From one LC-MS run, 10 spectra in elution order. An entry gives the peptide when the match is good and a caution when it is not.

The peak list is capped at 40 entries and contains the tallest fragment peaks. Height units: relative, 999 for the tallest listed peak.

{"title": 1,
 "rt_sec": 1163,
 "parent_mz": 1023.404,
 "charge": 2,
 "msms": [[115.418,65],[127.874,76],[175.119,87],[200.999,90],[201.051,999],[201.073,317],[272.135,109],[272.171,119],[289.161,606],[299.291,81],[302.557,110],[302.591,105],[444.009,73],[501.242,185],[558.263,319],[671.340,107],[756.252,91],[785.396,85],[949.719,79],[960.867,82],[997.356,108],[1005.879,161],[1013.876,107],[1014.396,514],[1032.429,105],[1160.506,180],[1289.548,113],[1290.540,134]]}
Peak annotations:
  289.161 y2
  1014.396 p-NH3^2
  558.263 y5
  501.242 y4
  1160.506 y10
  1289.548 y11
  272.135 y2-NH3
  671.340 y6
  756.252 b6
  175.119 y1
  785.396 y7
Match: C(cam)PC(cam)NSHEQSC(cam)NLGPDNR picked at isotope +1 [99%]
Monoisotopic mass: 2043.7945 Da
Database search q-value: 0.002
Measured neutral mass: 2044.793 Da (M+1 peak)

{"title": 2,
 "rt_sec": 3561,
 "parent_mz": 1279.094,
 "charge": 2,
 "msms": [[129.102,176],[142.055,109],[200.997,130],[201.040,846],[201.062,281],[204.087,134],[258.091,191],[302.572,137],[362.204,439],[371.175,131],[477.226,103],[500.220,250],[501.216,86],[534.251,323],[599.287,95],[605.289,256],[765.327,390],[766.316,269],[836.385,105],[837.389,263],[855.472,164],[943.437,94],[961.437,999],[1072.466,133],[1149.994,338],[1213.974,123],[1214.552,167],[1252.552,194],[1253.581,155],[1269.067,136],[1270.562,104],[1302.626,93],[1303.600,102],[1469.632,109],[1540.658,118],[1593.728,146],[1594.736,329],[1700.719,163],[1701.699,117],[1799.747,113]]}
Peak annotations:
  961.437 y10
  362.204 y4
  765.327 y8
  1594.736 b13 iso1
  534.251 y6
  837.389 b14-NH3^2
  605.289 y7
  500.220 internal PC(cam)LE
  1252.552 y12
  258.091 internal PC(cam)
  129.102 y1-H2O
  855.472 b7
  1593.728 b13
  1269.067 p-NH3^2
  1072.466 y11-NH3
  371.175 internal PC(cam)L
  477.226 y5
  599.287 internal PC(cam)LEV
  943.437 y10-H2O
  1302.626 b11
Match: KKPC(cam)LEVC(cam)ATDYQPVC(cam)AGDGTGK picked at isotope +3 [85%]
Monoisotopic mass: 2553.1662 Da
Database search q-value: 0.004
Measured neutral mass: 2556.173 Da (M+3 peak)

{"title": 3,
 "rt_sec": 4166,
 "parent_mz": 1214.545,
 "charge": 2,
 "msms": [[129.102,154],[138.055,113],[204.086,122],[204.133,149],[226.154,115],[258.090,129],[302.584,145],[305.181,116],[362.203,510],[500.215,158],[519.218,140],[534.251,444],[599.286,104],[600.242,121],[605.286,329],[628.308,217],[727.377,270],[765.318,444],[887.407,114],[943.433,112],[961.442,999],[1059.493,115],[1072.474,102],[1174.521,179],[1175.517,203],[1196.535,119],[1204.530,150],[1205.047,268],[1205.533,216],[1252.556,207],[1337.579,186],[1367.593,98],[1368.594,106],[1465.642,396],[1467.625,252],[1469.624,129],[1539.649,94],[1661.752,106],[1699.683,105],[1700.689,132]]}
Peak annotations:
  961.442 y10
  362.203 y4
  765.318 y8
  534.251 y6
  1465.642 b12
  605.286 y7
  727.377 b6
  628.308 b5
  1252.556 y12
  1175.517 b10 iso1
  1337.579 b11
  1174.521 b10
  500.215 internal PC(cam)LE
  129.102 y1-H2O
  1204.530 p-H2O^2
  204.133 y2
  1700.689 y16 iso1
  258.090 internal PC(cam)
  600.242 internal PVC(cam)AGD
  305.181 y3
  1059.493 b9
  226.154 b2
  887.407 b7
  943.433 y10-H2O
  1661.752 b14
  1368.594 y13 iso1
  1699.683 y16
  599.286 internal PC(cam)LEV
  1072.474 y11-NH3
  1367.593 y13
  1539.649 y15
Match: KPC(cam)LEVC(cam)ATDYQPVC(cam)AGDGTGK picked at isotope +2 [99%]
Monoisotopic mass: 2425.0712 Da
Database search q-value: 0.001
Measured neutral mass: 2427.075 Da (M+2 peak)

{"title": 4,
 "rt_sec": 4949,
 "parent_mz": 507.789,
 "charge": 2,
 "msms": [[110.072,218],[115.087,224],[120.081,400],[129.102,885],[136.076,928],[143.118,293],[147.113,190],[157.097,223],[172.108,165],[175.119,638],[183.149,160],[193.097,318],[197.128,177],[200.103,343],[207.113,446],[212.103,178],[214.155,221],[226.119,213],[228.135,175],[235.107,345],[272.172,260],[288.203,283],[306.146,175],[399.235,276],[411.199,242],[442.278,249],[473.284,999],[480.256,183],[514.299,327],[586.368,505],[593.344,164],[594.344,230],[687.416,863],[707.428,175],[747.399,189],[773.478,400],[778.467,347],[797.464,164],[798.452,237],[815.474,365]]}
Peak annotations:
  473.284 y4
  687.416 y6
  175.119 y1
  586.368 y5
  815.474 y7
  200.103 b2
  288.203 y2
  399.235 y3-NH3
  411.199 b4-H2O
  798.452 y7-NH3
  172.108 a2
  797.464 y7-H2O
Match: (carb)-GVQTIGQLR [85%]
Monoisotopic mass: 1013.5618 Da
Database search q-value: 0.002
Measured neutral mass: 1013.563 Da

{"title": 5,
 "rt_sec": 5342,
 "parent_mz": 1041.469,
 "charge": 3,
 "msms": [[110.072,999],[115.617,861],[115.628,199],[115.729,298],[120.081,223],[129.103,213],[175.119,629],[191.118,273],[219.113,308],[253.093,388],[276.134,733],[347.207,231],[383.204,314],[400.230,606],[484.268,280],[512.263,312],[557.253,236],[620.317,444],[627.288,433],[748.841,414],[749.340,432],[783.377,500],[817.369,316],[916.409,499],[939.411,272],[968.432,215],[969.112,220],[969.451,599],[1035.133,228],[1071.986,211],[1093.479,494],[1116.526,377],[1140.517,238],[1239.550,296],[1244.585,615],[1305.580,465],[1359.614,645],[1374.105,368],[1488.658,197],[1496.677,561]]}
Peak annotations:
  110.072 imm(H)
  276.134 b3
  1359.614 y10
  175.119 y1
  1244.585 y9
  400.230 y3
  969.451 y7
  1496.677 y11
  783.377 y6
  1305.580 y20^2
  620.317 y5
  627.288 b6
  749.340 y11^2 iso1
  748.841 y11^2
  253.093 internal HD
  1116.526 y8
  1374.105 y21^2
  817.369 y12^2
  383.204 y3-NH3
  512.263 b5
  219.113 b2
  1239.550 y19-NH3^2
  484.268 a5
  191.118 a2
  939.411 b16^2
  1140.517 y17^2
  1035.133 p-H2O^3
  120.081 imm(F)
  968.432 y23^3
  1071.986 y16^2
  1488.658 b13
Match: AFGVHDQSHSFQFHHDQFWYGYPQR picked at isotope +1 [99%]
Monoisotopic mass: 3120.3804 Da
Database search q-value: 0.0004
Measured neutral mass: 3121.385 Da (M+1 peak)

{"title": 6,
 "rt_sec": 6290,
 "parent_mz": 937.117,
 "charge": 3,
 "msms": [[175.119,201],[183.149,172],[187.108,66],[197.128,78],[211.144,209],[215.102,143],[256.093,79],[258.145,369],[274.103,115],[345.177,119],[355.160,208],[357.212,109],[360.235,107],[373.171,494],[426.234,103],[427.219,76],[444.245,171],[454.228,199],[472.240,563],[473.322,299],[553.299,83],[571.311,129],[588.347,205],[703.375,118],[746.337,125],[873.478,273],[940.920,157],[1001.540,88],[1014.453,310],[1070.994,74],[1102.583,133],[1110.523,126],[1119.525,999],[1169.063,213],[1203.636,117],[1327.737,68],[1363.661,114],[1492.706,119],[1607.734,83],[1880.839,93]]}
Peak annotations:
  1119.525 y20^2
  472.240 b5
  373.171 b4
  258.145 internal TGV
  1014.453 y18^2
  473.322 y4
  873.478 y8
  1169.063 y21^2
  211.144 internal PL
  355.160 b4-H2O
  588.347 y5
  175.119 y1
  454.228 b5-H2O
  183.149 internal PL-CO
  444.245 a5
  940.920 y17^2
  215.102 b2
  1102.583 y10
  571.311 b6
  1110.523 y20-H2O^2
  1492.706 y13
  345.177 a4
  703.375 y6
  1203.636 y11
  274.103 internal DTG
  1363.661 y12
  357.212 internal TGVV
  360.235 y3
  1880.839 y17
  1001.540 y9
  1607.734 y14
  553.299 b6-H2O
  256.093 internal DTG-H2O
  197.128 internal VP
  1070.994 y19^2
  187.108 a2
Match: VDTGVVPLFGSEDEC(cam)TTQGLDDLGKR picked at isotope +1 [99%]
Monoisotopic mass: 2807.3284 Da
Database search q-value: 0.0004
Measured neutral mass: 2808.329 Da (M+1 peak)

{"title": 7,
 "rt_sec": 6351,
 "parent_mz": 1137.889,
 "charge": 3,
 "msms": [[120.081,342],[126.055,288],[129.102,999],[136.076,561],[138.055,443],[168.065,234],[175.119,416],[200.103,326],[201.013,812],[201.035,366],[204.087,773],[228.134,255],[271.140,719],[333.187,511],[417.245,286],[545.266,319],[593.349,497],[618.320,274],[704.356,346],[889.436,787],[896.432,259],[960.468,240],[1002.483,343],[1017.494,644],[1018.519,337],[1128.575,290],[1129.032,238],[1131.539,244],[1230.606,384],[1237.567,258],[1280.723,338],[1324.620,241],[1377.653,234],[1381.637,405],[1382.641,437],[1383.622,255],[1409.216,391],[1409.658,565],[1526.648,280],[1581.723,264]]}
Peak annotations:
  136.076 imm(Y)
  333.187 y3
  593.349 b5
  175.119 y1
  120.081 imm(F)
  545.266 y5
  1526.648 y13
  1131.539 p-NH3^3
Match: KFFGLPVGATPAQPTKENPDDFAYLC(cam)PDGTR picked at isotope +2 [30%]; else KFFGLPVGATPAQPTKEN(deam)PDDFAYLC(cam)PDGTR picked at isotope +1 [25%]; else KFFGLPVGATPAQ(deam)PTKENPDDFAYLC(cam)PDGTR picked at isotope +1 [5%]
Measured neutral mass: 3410.645 Da (M+2 peak)

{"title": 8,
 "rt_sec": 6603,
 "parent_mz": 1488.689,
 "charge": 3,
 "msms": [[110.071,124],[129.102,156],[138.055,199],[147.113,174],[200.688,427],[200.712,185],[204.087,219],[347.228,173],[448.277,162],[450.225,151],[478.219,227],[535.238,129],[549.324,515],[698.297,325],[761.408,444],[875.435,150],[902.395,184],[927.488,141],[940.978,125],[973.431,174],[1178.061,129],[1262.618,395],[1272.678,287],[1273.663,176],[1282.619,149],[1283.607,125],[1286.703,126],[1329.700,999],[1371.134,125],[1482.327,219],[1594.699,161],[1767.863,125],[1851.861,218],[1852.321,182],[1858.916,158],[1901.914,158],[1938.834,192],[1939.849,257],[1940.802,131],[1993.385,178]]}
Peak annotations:
  549.324 y5
  761.408 y7
  1262.618 y22^2
  698.297 b6
  1939.849 b18 iso1
  478.219 b4
  1938.834 b18
  902.395 b8
  147.113 y1
  973.431 b9
  347.228 y3
  448.277 y4
  1594.699 b15
  129.102 y1-H2O
  450.225 a4
  1282.619 y11
  535.238 b5
  940.978 y16^2
  1767.863 y15
  110.071 imm(H)
Match: WGPHGYGFAC(cam)GSGFLQTDGLTENEISQNRPFYNPDTTSIK picked at isotope +2 [85%]
Monoisotopic mass: 4461.0397 Da
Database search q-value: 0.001
Measured neutral mass: 4463.045 Da (M+2 peak)

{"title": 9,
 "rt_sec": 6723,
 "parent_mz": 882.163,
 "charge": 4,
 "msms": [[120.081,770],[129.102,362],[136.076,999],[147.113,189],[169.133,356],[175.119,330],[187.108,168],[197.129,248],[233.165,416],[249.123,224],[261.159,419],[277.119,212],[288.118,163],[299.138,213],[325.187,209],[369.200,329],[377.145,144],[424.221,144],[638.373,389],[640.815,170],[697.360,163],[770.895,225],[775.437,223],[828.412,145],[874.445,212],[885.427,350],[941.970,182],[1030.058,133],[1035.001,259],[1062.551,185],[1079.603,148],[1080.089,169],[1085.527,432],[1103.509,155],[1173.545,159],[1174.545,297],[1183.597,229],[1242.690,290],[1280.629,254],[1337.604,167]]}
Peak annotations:
  136.076 imm(Y)
  120.081 imm(F)
  1085.527 y19^2
  261.159 internal FI
  233.165 internal FI-CO
  638.373 y6
  169.133 internal PV-CO
  885.427 y15^2
  175.119 y1
  369.200 y3
  1035.001 y18^2
  1280.629 y11
  197.129 internal PV
  1183.597 y21^2
  770.895 y13^2
  249.123 a2
  775.437 y7
  277.119 b2
  941.970 y16^2
  640.815 y11^2
  187.108 internal SV
  288.118 internal TGE
  697.360 y12^2
  828.412 y14^2
  377.145 internal NDF
Match: FEDDSVAYSGSPVTGEINDFINNNYHGLVGHR picked at isotope +2 [90%]
Monoisotopic mass: 3522.6076 Da
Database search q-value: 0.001
Measured neutral mass: 3524.623 Da (M+2 peak)

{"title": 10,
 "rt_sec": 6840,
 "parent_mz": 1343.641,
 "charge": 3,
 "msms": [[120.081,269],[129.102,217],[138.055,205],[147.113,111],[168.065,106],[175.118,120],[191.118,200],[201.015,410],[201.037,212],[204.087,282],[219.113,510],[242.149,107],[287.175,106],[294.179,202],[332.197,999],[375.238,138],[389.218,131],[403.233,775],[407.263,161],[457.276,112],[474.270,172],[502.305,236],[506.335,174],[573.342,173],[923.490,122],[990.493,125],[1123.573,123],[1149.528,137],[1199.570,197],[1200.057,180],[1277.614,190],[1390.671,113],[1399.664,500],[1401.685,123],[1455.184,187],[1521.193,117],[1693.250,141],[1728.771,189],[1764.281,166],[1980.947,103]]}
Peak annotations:
  332.197 b3
  403.233 b4
  219.113 b2
  1399.664 y25^2
  120.081 imm(F)
  502.305 b5
  129.102 y1-H2O
  294.179 y2
  191.118 a2
  1199.570 y21^2
  1277.614 y23^2
  1728.771 y31^2
  1455.184 y26-NH3^2
  506.335 y4
  573.342 b6
  1764.281 y32^2
  407.263 y3
  1693.250 y30^2
  375.238 a4
  990.493 y17^2
  1123.573 y10
  923.490 y8
  1521.193 y27^2
  1390.671 y25-H2O^2
  147.113 y1
  242.149 internal AVA
Match: AFLAVAAN(deam)NDDQPFGVTSDDSVFKEHEAEC(cam)GSIVLFK [35%]; else AFLAVAANN(deam)DDQPFGVTSDDSVFKEHEAEC(cam)GSIVLFK [35%]; else AFLAVAANNDDQPFGVTSDDSVFKEHEAEC(cam)GSIVLFK picked at isotope +1 [15%]
Measured neutral mass: 4027.901 Da

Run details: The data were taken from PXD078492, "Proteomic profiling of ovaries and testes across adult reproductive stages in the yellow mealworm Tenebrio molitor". The analysed material came from Tenebrio molitor. The sample: material: ovary; time: 1 days post-eclosion. Proteins were cut into peptides with trypsin. Fragment spectra were generated by HCD and measured on Q Exactive HF.